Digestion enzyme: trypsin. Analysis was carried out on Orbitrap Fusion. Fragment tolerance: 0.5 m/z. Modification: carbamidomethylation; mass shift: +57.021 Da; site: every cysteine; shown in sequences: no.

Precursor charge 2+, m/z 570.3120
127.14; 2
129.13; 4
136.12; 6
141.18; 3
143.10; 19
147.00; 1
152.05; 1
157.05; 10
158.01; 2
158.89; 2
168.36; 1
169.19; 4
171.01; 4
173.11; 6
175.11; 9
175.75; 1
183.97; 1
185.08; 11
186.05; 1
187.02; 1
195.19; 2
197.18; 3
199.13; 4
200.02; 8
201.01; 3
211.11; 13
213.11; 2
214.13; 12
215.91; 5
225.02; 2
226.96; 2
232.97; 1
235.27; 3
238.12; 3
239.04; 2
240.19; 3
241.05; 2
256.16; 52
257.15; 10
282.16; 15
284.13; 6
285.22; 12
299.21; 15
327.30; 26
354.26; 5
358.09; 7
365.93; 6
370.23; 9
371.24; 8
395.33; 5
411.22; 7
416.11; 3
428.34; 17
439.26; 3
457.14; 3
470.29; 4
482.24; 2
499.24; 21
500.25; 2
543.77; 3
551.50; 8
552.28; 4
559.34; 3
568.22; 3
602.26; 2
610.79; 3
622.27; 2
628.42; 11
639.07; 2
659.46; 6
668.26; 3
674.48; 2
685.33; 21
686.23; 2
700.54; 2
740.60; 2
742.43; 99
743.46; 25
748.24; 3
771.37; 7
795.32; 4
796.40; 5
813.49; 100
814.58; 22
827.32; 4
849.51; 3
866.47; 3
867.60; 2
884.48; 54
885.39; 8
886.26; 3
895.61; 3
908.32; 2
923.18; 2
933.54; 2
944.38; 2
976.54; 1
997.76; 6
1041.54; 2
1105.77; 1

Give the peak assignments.
143.10: b2, 157.05: y1-H2O, 175.11: y1, 238.12: b3-H2O, 256.16: b3, 299.21: a4, 327.30: b4, 354.26: y3-NH3, 370.23: a5, 371.24: y3, 411.22: y4-NH3, 428.34: y4, 482.24: y5-NH3, 499.24: y5, 500.25: y5+i, 628.42: y6, 685.33: y7, 686.23: y7+i, 742.43: y8, 743.46: y8+i, 796.40: y9-NH3, 813.49: y9, 814.58: y9+i, 884.48: y10, 885.39: y10+i

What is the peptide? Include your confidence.
AALAAGGEAGPVR
Match confidence: secure, 99%

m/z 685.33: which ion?
You are looking at y7 at m/z 685.33, which corresponds to the last 7 residues (GEAGPVR), charge 1+.